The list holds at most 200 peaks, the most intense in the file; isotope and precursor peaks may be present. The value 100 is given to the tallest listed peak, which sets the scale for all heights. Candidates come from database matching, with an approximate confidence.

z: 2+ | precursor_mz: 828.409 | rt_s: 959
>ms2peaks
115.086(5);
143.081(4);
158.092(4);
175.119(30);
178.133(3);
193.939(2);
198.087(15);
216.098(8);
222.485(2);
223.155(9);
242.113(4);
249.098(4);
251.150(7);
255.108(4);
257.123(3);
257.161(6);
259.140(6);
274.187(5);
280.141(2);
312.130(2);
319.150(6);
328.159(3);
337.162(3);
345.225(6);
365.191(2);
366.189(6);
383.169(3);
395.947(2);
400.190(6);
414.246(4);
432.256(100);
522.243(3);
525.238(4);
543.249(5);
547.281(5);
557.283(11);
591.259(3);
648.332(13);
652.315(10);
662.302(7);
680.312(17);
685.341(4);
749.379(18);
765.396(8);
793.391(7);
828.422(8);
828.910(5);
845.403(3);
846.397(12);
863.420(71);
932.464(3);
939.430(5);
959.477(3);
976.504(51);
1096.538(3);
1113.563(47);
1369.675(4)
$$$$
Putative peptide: ATGAGGQHINTTDSAVR [95%]
Mods: none | Chemical formula: C66H110N24O26 | Monoisotopic mass: 1654.8023 Da | Source protein: Peptide chain release factor 2 (prfB, A0A6H1PAN7) | Observed mass: 1654.803 Da | Order not shown by the fragments: A1-Q7
Fragment matches:
175.119: y1
274.187: y2
345.225: y3
432.256: y4
547.281: y5
648.332: y6
749.379: y7
863.420: y8
976.504: y9
1113.563: y10
557.283: y10(2+)
543.249: b7
680.312: b8
793.391: b9
158.092: y1-NH3
257.161: y2-NH3
414.246: y4-H2O
845.403: y8-H2O
846.397: y8-NH3
959.477: y9-NH3
1096.538: y10-NH3
525.238: b7-H2O
662.302: b8-H2O
652.315: a8
765.396: a9
198.087: int. NT-H2O
216.098: int. NT
223.155: int. HI-CO
251.150: int. HI
365.191: int. HIN

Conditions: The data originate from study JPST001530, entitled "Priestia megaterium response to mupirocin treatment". Organism of origin: Priestia megaterium NBRC 15308 = ATCC 14581. Experimental condition: strain: NBRC 15308 (ATCC 14581). Digestion: trypsin. Recorded on Q Exactive.